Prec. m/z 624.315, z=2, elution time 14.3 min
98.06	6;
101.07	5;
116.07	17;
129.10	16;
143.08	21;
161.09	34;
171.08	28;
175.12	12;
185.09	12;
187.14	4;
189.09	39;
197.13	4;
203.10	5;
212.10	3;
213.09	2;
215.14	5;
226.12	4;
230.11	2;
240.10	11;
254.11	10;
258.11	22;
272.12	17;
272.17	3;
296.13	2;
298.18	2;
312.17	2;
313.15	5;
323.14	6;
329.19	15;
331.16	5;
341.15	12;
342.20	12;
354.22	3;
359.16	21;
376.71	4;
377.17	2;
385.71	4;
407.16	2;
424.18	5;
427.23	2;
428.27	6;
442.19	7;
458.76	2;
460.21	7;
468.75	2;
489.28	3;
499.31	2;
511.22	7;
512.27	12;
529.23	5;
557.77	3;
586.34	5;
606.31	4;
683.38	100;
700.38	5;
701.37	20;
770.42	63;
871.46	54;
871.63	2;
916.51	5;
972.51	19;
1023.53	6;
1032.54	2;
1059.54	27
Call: STSTTSPSAVGPR
Chance of being right: 99%
Calculated monoisotopic mass: 1246.6153 Da | Matched intensity: 70% | Bonds covered: 10 of 12 | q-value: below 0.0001 | From protein: Esterase (MXAN_7013, Q1CWU7) | Residues the ladder does not order: S1-T2, S8-A9
Assigned peaks:
683.38: y7
770.42: y8
871.46: y9
189.09: b2
161.09: a2
171.08: b2-H2O
1059.54: y11
258.11: b3-H2O
359.16: b4-H2O
972.51: y10
272.12: int. SPS
329.19: y3
342.20: y7²⁺
185.09: int. SP
175.12: y1
254.11: int. SPS-H2O
460.21: b5-H2O
428.27: y4
203.10: int. TT
586.34: y6
385.71: y8²⁺
376.71: y8-H2O²⁺
272.17: y2
312.17: y3-NH3
377.17: b4
427.23: y9-H2O²⁺

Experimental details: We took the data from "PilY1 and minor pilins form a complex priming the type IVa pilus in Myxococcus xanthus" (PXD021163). The sample analysed here came from Myxococcus xanthus DK 1622. The study asks how PilY1 and four minor pilins contribute to type IVa pilus extension in Myxococcus xanthus. Label-free proteomics was used on whole-cell extracts of cells grown on CTT agar and on pull-downs of tagged PilY1.3 or PilW3 against tagged GFP controls, to find interaction partners within the pilus machine. Sample details: strain: DK1622 derivative. The proteins had been digested by trypsin. Instrument | Q Exactive.